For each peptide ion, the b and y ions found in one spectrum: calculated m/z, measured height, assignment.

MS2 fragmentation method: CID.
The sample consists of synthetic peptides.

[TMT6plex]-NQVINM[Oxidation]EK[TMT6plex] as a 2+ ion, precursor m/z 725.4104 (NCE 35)
344.213 11 b_1
376.276 25 y_1
472.272 25 b_2
505.318 9 y_2
553.807 2 y_7^2
571.340 36 b_3
652.354 6 y_3
684.424 100 b_4
766.397 19 y_4
798.467 13 b_5
879.481 20 y_5
945.503 4 b_6
978.549 9 y_6
1074.545 12 b_7
1106.608 6 y_7

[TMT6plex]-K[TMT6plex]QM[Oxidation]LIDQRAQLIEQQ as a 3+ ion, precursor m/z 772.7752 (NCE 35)
404.178 4 y_3
488.307 9 b_4^2
544.849 9 b_5^2
602.362 100 b_6^2
666.391 9 b_7^2
715.487 9 b_2
727.902 4 y_12^2
744.442 9 b_8^2
843.990 26 b_10^2
900.532 48 b_11^2
957.074 70 b_12^2
975.606 9 b_4
985.543 4 y_8
1021.595 100 b_13^2
1085.625 70 b_14^2
1113.601 61 y_9
1203.717 13 b_6
1228.628 4 y_10

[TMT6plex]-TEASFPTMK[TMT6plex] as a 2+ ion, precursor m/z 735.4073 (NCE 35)
331.218 10 b_1
376.276 15 y_1
460.260 31 b_2
507.316 10 y_2
531.298 21 b_3
608.364 5 y_3
618.330 36 b_4
705.417 100 y_4
765.398 37 b_5
852.485 22 y_5
862.451 2 b_6
939.517 26 y_6
963.498 6 b_7
1010.554 27 y_7
1094.539 6 b_8
1139.597 11 y_8

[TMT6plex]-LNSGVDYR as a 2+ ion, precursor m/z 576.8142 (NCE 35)
175.119 3 y_1
338.182 100 y_2
343.254 3 b_1
457.297 2 b_2
544.329 2 b_3
601.351 2 b_4
700.419 4 b_5
810.374 2 y_7
815.446 95 b_6
978.509 2 b_7

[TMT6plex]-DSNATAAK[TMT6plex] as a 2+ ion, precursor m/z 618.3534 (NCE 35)
345.197 41 b_1
345.721 4 y_5^2
376.276 62 y_1
402.742 1 y_6^2
432.229 14 b_2
446.258 5 y_7^2
447.313 100 y_2
518.350 45 y_3
546.272 45 b_3
690.435 29 y_5
718.357 29 b_5
789.394 34 b_6
804.478 30 y_6
860.431 31 b_7
891.510 47 y_7

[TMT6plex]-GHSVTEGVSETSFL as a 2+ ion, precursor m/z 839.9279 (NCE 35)
279.170 2 y_2
424.251 2 b_2
449.235 8 b_7^2
467.250 4 y_4
498.769 11 b_8^2
511.283 3 b_3
542.285 7 b_9^2
596.293 2 y_5
606.807 26 b_10^2
610.351 13 b_4
657.330 38 b_11^2
683.325 100 y_6
700.846 11 b_12^2
711.399 7 b_5
774.381 34 b_13^2
782.393 2 y_7
897.463 4 b_7
968.457 3 y_9
996.531 43 b_8
1069.505 4 y_10
1083.563 5 b_9
1212.606 11 b_10
1313.653 3 b_11
1400.686 1 b_12

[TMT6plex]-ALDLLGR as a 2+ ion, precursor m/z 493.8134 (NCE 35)
175.119 5 y_1
232.140 1 y_2
301.207 6 b_1
345.224 2 y_3
414.291 5 b_2
458.309 100 y_4
529.318 98 b_3
573.336 4 y_5
642.402 20 b_4
686.420 7 y_6
755.486 20 b_5
812.508 12 b_6

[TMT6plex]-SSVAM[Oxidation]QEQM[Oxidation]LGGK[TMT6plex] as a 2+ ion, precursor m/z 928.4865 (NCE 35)
490.319 100 y_3
503.303 100 b_3
574.340 100 b_4
878.497 100 y_6

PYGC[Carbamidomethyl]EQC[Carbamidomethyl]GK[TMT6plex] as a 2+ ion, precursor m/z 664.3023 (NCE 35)
261.123 10 b_2
318.145 8 b_3
361.197 3 y_4^2
376.276 30 y_1
425.718 4 y_5^2
433.297 71 y_2
478.175 11 b_4
505.733 10 y_6^2
534.244 21 y_7^2
593.328 100 y_3
607.218 30 b_5
615.776 55 y_8^2
721.386 60 y_4
735.277 15 b_6
850.429 37 y_5
895.307 11 b_7
952.329 4 b_8
1010.460 15 y_6
1067.481 56 y_7
1230.544 3 y_8